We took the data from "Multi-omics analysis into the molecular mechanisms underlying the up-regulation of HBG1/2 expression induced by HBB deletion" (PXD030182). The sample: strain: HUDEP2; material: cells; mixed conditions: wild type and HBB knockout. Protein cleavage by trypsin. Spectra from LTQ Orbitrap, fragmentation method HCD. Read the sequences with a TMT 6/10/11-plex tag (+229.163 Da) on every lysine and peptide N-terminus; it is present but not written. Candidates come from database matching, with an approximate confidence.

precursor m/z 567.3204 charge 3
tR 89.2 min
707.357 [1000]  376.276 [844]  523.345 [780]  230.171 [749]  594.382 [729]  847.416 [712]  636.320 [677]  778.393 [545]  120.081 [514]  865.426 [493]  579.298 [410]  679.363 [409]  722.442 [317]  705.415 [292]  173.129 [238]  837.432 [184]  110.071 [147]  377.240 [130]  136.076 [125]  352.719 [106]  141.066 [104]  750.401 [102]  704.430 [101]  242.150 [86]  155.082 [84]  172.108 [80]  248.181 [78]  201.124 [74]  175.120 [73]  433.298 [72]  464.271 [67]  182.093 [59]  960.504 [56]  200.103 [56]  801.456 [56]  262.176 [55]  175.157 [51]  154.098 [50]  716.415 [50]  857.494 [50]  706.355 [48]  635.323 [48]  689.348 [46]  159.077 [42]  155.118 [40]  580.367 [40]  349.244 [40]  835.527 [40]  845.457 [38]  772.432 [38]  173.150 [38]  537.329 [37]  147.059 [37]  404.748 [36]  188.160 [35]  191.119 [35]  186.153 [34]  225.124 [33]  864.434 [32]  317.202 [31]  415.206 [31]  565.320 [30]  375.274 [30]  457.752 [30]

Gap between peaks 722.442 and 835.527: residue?
The match is leucine or isoleucine (L/I): gap 113.085, residue mass 113.084.

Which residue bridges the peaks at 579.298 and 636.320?
The residue matching the gap of 57.022 is glycine (G), residue mass 57.021.

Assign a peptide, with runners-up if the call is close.
1) FSDGAASIQAFK (very high)

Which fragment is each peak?
376.276,y1+
523.345,y2+
262.176,y2++
594.382,y3+
722.442,y4+
835.527,y5+
377.240,b1+
464.271,b2+
579.298,b3+
636.320,b4+
707.357,b5+
778.393,b6+
865.426,b7+
704.430,y4-H2O+
705.415,y4-NH3+
689.348,b5-H2O+
847.416,b7-H2O+
960.504,b8-H2O+
349.244,a1+
679.363,a5+
750.401,a6+
837.432,a7+
141.066,int. AS-H2O
159.077,int. AS
172.108,int. QA-CO
173.129,int. SI-CO
200.103,int. QA
201.124,int. SI
242.150,int. IQ
120.081,imm(F)
230.171,tag ion

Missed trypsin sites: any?
The peptide contains none.